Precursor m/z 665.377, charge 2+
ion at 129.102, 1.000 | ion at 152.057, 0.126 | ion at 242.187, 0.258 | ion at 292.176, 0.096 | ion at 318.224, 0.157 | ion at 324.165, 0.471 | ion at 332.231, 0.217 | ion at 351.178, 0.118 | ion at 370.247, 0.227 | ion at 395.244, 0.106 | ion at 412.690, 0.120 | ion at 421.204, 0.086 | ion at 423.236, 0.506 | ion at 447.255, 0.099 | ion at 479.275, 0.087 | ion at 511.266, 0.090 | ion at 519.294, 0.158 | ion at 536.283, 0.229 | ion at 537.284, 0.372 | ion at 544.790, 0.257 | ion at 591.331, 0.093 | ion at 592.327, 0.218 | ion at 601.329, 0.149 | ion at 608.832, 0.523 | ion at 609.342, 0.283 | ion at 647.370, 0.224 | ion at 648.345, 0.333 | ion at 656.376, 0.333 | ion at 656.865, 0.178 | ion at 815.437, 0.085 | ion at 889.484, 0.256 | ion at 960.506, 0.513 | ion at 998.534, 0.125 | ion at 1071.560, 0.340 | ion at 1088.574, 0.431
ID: IKQAGQEKDGKK, probability 0.99
Formula: C56H100N18O19; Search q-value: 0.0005; Protein match: Uncharacterized protein (Amuc_0919, B2UQL6); Residues: 82-93; Organism: Akkermansia muciniphila; Neutral mass: 1328.739 Da; Residues whose order the peaks leave open: G5-K8, G10-K11
Ions assigned: 129.102 = y1-H2O, 242.187 = b2, 332.231 = y3, 370.247 = b3, 447.255 = y4, 536.283 = y10-NH3 2+, 544.790 = y10 2+, 592.327 = b11 2+, 608.832 = y11 2+, 609.342 = b6-NH3, 656.376 = prec-H2O 2+, 656.865 = prec-NH3 2+, 815.437 = y7-NH3, 889.484 = y8, 960.506 = y9, 998.534 = b9, 1071.560 = y10-NH3, 1088.574 = y10

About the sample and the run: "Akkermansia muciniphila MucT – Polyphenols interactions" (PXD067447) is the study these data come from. Sample species: Akkermansia muciniphila ATCC BAA-835. Sample conditions: strain: MucT (ATCC BAA-835); material: cells; medium: basal medium; treatment: vehicle control; time: 12 h. The peptides come from proteins digested with trypsin. These are HCD spectra acquired on Orbitrap Exploris 480.